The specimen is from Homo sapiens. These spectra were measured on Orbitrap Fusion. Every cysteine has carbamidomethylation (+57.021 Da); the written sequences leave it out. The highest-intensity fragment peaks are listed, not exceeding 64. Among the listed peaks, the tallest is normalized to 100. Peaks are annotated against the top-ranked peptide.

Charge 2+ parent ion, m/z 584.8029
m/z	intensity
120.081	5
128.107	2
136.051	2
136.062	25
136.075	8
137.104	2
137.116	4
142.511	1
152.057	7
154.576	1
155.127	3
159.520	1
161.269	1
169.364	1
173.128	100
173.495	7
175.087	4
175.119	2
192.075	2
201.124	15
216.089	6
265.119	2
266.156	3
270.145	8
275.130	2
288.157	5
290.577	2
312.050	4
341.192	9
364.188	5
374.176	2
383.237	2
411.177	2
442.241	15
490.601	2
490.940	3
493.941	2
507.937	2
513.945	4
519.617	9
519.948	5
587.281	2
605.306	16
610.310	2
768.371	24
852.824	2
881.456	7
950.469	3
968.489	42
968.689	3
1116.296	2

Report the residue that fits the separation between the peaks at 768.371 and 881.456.
The match is leucine or isoleucine (L/I): gap 113.085, residue mass 113.084.

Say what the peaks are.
[(155.127, "y1"), (341.192, "y3"), (442.241, "y4"), (605.306, "y5"), (768.371, "y6"), (881.456, "y7"), (968.489, "y8"), (201.124, "b2"), (288.157, "b3"), (137.116, "y1-18"), (266.156, "y2-18"), (950.469, "y8-18"), (270.145, "b3-18"), (383.237, "b4-18"), (173.128, "a2"), (265.119, "int. YT"), (364.188, "int. SLY"), (136.075, "Imm-Y")]

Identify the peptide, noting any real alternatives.
SISLYYTGEK[Label:13C(6)15N(2)] [near certain]

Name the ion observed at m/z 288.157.
The signal at m/z 288.157 corresponds to b3, namely the first 3 residues (SIS), charge 1+.

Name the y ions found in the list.
y1, y3, y4, y5, y6, y7 and y8.